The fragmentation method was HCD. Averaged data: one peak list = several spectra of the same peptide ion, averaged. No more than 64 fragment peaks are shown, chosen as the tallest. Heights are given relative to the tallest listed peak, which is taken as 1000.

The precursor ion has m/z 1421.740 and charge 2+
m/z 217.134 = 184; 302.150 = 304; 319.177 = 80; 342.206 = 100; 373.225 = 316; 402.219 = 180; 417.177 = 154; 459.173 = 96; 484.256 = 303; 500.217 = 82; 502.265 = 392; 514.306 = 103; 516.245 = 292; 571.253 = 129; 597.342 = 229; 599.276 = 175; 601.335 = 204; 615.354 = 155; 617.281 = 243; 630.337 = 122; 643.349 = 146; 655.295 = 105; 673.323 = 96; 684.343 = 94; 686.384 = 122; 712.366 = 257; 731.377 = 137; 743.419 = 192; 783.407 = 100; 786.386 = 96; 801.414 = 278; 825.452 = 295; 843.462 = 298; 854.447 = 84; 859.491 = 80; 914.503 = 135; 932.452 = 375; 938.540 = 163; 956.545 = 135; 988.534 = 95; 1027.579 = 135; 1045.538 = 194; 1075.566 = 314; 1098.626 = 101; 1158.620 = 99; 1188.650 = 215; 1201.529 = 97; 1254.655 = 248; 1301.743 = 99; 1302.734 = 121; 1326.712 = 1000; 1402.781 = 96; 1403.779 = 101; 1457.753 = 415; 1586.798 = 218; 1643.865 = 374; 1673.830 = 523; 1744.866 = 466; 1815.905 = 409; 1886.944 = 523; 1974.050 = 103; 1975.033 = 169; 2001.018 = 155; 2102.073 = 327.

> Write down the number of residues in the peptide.
A total of 27 residues.

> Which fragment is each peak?
y(4) (502.265), y(5) +V (601.335), y(7) +AE (801.414), y(8) +M (932.452), y(9) +I (1045.538), y(10) +L (1158.620), y(12) +PA (1326.712), y(13) +M (1457.753), y(14) +E (1586.798), y(15) +S (1673.830), y(16) +A (1744.866), y(17) +A (1815.905), y(18) +A (1886.944), b(3) +IID (342.206), b(6) +PFG (643.349), b(8) +VT (843.462), b(9) +I (956.545), b(10) +A (1027.579), b(11) +A (1098.626), y(4)-H2O (484.256), y(6)-H2O (712.366), y(7)-H2O (783.407), b(8)-H2O (825.452), b(9)-H2O (938.540), a(6) (615.354), internal PFG (302.150), internal DPFG (417.177), internal PALIMA (597.342)

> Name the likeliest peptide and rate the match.
IIDPFGVTIAAASEMPALIMAEVTPER
ID confidence: 99%
Could also be: none found

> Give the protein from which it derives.
Putative protein YbeM (ybeM, P0DP64), residues 139 to 165.